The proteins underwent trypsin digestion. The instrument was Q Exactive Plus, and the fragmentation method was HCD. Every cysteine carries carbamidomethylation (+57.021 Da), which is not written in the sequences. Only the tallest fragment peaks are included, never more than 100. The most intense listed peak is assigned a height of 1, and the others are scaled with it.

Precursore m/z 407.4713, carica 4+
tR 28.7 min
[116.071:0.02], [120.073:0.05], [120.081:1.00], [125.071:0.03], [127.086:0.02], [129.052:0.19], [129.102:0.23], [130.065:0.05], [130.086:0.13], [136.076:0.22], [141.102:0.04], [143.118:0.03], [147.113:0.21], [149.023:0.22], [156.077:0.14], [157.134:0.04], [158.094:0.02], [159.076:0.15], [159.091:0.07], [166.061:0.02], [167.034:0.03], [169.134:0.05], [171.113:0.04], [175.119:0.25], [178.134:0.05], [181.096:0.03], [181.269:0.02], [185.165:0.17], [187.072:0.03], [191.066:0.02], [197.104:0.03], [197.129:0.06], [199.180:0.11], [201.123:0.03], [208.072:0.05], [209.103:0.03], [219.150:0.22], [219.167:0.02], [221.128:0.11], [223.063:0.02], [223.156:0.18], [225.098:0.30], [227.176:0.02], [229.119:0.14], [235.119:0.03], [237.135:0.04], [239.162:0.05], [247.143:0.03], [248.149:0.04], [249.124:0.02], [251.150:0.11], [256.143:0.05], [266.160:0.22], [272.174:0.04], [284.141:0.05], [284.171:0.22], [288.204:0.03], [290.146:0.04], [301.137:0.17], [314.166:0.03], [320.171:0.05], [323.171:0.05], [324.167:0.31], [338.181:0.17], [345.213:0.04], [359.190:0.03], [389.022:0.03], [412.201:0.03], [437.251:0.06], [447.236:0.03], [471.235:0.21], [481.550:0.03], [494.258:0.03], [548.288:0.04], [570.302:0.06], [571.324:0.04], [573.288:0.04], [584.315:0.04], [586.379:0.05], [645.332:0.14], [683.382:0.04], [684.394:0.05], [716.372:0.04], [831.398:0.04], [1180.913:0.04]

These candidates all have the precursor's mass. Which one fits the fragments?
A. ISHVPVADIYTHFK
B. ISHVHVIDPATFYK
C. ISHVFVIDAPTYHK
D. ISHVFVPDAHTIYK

C; ISHVFVIDAPTYHK. Matched b and y fragment ions: 6 for A, 5 for B, 14 for C and 8 for D.

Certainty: 99%
Fragment assignments: [(120.081, "F immonium"), (129.102, "y(1)-H2O+"), (130.086, "y(1)-NH3+"), (136.076, "Y immonium"), (147.113, "y(1)+"), (201.123, "b(2)+"), (266.160, "y(2)-H2O+"), (284.171, "y(2)+"), (314.166, "y(5)-H2O++"), (320.171, "b(3)-H2O+"), (323.171, "y(5)++"), (324.167, "internal-SHV"), (338.181, "b(3)+"), (437.251, "b(4)+"), (447.236, "y(3)+"), (471.235, "internal-SHVF"), (494.258, "b(13)+++"), (548.288, "y(4)+"), (584.315, "b(5)+"), (645.332, "y(5)+"), (683.382, "b(6)+"), (716.372, "y(6)+"), (831.398, "y(7)+")]